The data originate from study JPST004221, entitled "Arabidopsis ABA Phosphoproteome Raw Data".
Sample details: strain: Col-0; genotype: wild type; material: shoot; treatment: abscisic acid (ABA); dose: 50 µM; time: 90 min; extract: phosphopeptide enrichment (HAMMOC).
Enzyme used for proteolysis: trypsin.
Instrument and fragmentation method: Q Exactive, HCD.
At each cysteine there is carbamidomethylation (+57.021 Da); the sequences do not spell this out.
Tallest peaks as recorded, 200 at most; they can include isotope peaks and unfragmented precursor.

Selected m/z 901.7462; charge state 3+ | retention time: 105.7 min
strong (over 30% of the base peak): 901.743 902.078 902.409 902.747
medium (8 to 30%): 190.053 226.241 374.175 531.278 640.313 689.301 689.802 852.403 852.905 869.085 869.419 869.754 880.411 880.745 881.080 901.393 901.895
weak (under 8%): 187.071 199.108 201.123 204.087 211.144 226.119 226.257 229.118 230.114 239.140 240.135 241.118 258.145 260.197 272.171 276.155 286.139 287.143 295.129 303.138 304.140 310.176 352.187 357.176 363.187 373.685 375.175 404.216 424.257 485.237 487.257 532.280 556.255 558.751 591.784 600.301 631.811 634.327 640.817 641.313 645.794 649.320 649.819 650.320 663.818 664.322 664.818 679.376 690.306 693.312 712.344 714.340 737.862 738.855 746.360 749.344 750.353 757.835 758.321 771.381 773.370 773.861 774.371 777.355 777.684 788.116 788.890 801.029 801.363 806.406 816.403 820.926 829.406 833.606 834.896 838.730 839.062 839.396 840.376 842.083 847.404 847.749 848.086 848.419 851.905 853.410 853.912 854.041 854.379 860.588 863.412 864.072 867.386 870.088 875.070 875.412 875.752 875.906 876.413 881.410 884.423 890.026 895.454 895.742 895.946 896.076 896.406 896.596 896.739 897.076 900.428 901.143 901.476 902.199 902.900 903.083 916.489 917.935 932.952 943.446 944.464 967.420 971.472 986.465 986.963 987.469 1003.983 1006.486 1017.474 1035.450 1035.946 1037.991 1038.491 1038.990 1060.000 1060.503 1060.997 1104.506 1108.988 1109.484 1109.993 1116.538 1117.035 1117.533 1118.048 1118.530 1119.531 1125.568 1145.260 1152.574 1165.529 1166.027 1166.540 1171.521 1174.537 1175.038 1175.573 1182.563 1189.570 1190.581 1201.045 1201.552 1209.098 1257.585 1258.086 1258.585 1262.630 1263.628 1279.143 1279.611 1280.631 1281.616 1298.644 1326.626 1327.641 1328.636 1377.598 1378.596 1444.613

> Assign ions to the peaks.
276.155 y2
363.187 y3
531.278 y5
1377.598 y12
689.301 y12^2+
757.835 y13^2+
1035.450 y18^2+
1108.988 y19^2+
1165.529 y20^2+
777.355 y20^3+
1201.045 y21^2+
801.029 y21^3+
1257.585 y22^2+
838.730 y22^3+
190.053 b1
303.138 b2
374.175 b3
487.257 b4
634.327 b5
771.381 b6
971.472 b8
1189.570 b10
1326.626 b11
663.818 b11^2+
712.344 b12^2+
258.145 y2-H2O
600.301 y6-H3PO4
714.340 y7-H3PO4
1182.563 y11-H3PO4
591.784 y11-H3PO4^2+
1279.611 y12-H3PO4
640.313 y12-H3PO4^2+
917.935 y17-H3PO4^2+
986.465 y18-H3PO4^2+
1060.000 y19-H3PO4^2+
1116.538 y20-H3PO4^2+
239.140 b2-CH4SO
310.176 b3-CH4SO
1125.568 b10-CH4SO
1262.630 b11-CH4SO
1037.991 b18-H3PO4^2+
1298.644 a11
869.085 precursor-H3PO4^3+
880.411 precursor-CH4SO^3+
895.742 precursor-H2O^3+
901.743 precursor^3+
357.176 int ELN
304.140 b2 isotope
375.175 b3 isotope
532.280 y5 isotope
640.817 y12-H3PO4^2+ isotope
641.313 y12-H3PO4^2+ 2nd isotope
664.322 b11^2+ isotope
664.818 b11^2+ 2nd isotope
689.802 y12^2+ isotope
690.306 y12^2+ 2nd isotope
777.684 y20^3+ isotope
839.062 y22^3+ isotope
839.396 y22^3+ 2nd isotope
869.419 precursor-H3PO4^3+ isotope
869.754 precursor-H3PO4^3+ 2nd isotope
870.088 precursor-H3PO4^3+ 3rd isotope
880.745 precursor-CH4SO^3+ isotope
881.080 precursor-CH4SO^3+ 2nd isotope
881.410 precursor-CH4SO^3+ 3rd isotope
896.076 precursor-H2O^3+ isotope
896.406 precursor-H2O^3+ 2nd isotope
896.739 precursor-H2O^3+ 3rd isotope
902.078 precursor^3+ isotope
902.409 precursor^3+ 2nd isotope
902.747 precursor^3+ 3rd isotope
986.963 y18-H3PO4^2+ isotope
987.469 y18-H3PO4^2+ 2nd isotope
1035.946 y18^2+ isotope
1038.491 b18-H3PO4^2+ isotope
1038.990 b18-H3PO4^2+ 2nd isotope
1060.503 y19-H3PO4^2+ isotope
1060.997 y19-H3PO4^2+ 2nd isotope
1109.484 y19^2+ isotope
1109.993 y19^2+ 2nd isotope
1117.035 y20-H3PO4^2+ isotope
1117.533 y20-H3PO4^2+ 2nd isotope
1166.027 y20^2+ isotope
1190.581 b10 isotope
1201.552 y21^2+ isotope
1258.086 y22^2+ isotope
1258.585 y22^2+ 2nd isotope
1263.628 b11-CH4SO isotope
1378.596 y12 isotope

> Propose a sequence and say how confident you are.
(ac)-M(ox)LAIFHEAFAHPPEELNS(ph)PASEK, 0.99